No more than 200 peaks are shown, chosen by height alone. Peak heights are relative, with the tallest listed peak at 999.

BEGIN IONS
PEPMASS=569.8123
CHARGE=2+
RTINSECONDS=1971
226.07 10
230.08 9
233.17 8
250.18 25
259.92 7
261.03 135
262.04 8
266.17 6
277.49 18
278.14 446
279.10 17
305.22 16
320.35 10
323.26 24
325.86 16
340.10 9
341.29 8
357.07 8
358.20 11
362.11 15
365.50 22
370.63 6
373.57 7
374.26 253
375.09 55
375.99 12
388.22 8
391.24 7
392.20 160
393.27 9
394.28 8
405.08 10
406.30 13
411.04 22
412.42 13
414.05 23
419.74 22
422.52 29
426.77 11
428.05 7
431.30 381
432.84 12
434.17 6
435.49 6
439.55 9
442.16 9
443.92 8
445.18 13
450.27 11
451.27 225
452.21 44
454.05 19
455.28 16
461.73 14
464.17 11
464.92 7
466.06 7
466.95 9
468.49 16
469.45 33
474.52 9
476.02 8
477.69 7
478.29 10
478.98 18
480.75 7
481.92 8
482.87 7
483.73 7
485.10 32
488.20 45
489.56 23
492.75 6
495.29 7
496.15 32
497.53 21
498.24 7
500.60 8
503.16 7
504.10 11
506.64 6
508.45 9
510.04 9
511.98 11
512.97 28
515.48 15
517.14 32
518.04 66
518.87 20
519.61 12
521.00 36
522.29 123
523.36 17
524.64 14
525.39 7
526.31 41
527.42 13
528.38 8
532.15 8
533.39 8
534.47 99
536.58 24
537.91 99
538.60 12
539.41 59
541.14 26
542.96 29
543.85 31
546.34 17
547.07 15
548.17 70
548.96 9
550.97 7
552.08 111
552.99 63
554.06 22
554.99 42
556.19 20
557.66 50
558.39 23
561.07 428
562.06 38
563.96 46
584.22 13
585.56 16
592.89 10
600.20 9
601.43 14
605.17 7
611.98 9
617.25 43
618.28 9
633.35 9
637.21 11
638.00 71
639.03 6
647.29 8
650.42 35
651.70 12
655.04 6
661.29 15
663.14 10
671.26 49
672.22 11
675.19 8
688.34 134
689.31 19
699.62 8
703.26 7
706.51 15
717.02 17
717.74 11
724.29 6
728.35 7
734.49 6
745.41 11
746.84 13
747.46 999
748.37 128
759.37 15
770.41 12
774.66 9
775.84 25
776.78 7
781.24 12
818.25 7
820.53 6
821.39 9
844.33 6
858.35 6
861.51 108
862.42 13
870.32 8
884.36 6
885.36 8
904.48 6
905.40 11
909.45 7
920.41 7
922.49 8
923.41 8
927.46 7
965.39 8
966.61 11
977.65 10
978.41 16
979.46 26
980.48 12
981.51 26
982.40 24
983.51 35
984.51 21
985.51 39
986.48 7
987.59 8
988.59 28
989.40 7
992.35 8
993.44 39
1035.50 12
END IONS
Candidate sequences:
* NYNPQAK[TMTpro] (99%)
Modifications: a TMTpro tag on K7
Elemental formula: C44[13C]7H80N12[15N]2O15
Monoisotopic mass: 1137.6103 Da
Error: -0.2 ppm
Species: Homo sapiens
Neutral mass: 1137.610 Da
Order not fixed by the main ion series: N1-Y2
Assignments: 451.27 y(1), 522.29 y(2), 650.42 y(3), 747.46 y(4), 861.51 y(5), 431.30 y(5)(2+), 278.14 b(2), 392.20 b(3), 617.25 b(5), 688.34 b(6), 261.03 b(2)-17, 671.26 b(6)-17, 250.18 a(2), 374.26 y(4)(2+) or b(3)-18, 561.07 prec-18(2+), 393.27 b(3) 13C, 452.21 y(1) 13C, 523.36 y(2) 13C, 618.28 b(5) 13C, 672.22 b(6)-17 13C, 689.31 b(6) 13C, 748.37 y(4) 13C, 862.42 y(5) 13C

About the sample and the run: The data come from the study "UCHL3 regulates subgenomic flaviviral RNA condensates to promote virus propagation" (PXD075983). Sample organism: Homo sapiens. Recorded for this sample: strain: HEK293; material: streptavidin pulldown of cell lysate; extract: biotinylated proteins (BASU proximity labelling, streptavidin enrichment); mixed conditions: ZIKV sfRNA-BoxB or control RNA motif, Zika virus or mock infection. The proteins were cleaved with trypsin. The mass spectrometer used was Q Exactive HF, with CID as the fragmentation method. MS2 resolution: low (0.5 m/z tolerance).